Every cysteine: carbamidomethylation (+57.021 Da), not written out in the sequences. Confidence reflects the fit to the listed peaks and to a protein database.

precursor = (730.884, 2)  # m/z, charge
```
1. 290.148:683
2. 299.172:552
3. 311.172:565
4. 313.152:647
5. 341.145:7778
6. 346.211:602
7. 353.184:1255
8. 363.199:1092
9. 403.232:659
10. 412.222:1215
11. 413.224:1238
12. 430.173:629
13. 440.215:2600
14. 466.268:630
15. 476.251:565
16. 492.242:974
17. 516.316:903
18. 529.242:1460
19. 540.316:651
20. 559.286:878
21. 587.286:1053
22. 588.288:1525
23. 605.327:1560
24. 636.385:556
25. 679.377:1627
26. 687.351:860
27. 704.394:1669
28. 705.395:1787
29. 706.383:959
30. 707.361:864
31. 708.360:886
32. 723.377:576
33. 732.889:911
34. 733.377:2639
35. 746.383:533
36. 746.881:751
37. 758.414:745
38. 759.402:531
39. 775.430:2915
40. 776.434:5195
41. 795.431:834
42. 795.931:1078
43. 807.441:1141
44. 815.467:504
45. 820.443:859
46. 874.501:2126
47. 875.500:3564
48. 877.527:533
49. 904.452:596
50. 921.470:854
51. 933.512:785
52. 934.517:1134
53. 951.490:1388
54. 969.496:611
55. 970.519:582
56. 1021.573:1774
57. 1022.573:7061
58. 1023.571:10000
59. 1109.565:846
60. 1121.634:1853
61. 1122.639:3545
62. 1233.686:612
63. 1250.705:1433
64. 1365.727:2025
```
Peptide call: PDQVFVAVLESTR
ID confidence: 0.90
Close rivals: -
PTMs: none | Theoretical neutral mass: 1459.7671 Da | Bonds covered: 8 of 12 | Neutral mass: 1459.753 Da | Specificity: one end was not made by the enzyme
Peak assignments:
313.152 a3
341.145 b3
346.211 VFV internal
363.199 y3
412.222 a4
440.215 b4
492.242 y4
559.286 a5
587.286 b5
605.327 y5
704.394 y6
775.430 y7
874.501 y8
1021.573 y9

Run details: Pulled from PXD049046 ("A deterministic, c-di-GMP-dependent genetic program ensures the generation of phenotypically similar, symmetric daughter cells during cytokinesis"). The material is from Myxococcus xanthus. Sample conditions: material: cells; treatment: biotin 100 µM and cephalexin 35 µg/ml; time: 4 h; medium: 1% CTT liquid medium; extract: streptavidin enrichment of biotinylated proteins, on-bead tryptic digest. Proteins were cut into peptides with trypsin. Mass spectrometer Orbitrap Exploris 480, fragmentation HCD.